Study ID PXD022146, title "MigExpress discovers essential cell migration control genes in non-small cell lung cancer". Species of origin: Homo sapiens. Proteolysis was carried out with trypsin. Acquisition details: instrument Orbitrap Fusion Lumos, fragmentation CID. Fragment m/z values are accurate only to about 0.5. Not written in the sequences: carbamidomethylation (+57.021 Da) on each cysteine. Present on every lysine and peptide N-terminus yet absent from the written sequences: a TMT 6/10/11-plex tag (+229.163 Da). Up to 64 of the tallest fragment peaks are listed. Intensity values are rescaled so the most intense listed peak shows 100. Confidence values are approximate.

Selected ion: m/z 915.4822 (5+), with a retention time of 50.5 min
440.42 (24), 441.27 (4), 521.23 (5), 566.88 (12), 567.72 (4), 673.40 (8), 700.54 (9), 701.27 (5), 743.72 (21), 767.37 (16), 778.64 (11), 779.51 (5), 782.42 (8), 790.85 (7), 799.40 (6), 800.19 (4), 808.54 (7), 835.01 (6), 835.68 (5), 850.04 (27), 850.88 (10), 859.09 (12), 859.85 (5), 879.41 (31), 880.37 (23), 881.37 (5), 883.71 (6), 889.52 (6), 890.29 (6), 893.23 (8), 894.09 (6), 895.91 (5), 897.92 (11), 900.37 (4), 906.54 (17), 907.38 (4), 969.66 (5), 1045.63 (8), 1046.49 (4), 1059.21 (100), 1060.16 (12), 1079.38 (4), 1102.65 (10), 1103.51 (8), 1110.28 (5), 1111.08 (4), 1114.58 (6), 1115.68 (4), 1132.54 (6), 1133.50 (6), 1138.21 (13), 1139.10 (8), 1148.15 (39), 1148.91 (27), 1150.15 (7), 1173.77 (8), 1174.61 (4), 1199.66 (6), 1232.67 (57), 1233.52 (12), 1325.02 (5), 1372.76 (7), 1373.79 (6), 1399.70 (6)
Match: AM[Oxidation]AVLTDHPYASLTLPDDAAADCLFLRPGLPGVPPFLLHR
Confidence: 90%
Modified residues: oxidation on M2 | Elemental formula: C206[13C]4H327N52[15N]O57S2 | Error: -2.6 ppm | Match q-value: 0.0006 | Source protein: Putative hydrolase DDAH2 (DDAH2, O95865) | Position in protein: 198-237 | Protein's organism: Homo sapiens | Order not fixed by the main ion series: A1-L13, P16-A19, D22-F25, P28-L30, P31-V33, P35-R40
Ion assignments:
440.42,y7^2
566.88,y10^2
700.54,y13^2
778.64,y14^2
782.42,y6
808.54,b13^2
835.01,y15^2
859.09,b14^2
879.41,y7
1059.21,b27^3
1102.65,y19^2
1132.54,y10
1138.21,y20^2
1148.15,b30^3
1173.77,y21^2
1232.67,b33^3
1372.76,y25^2
1399.70,y13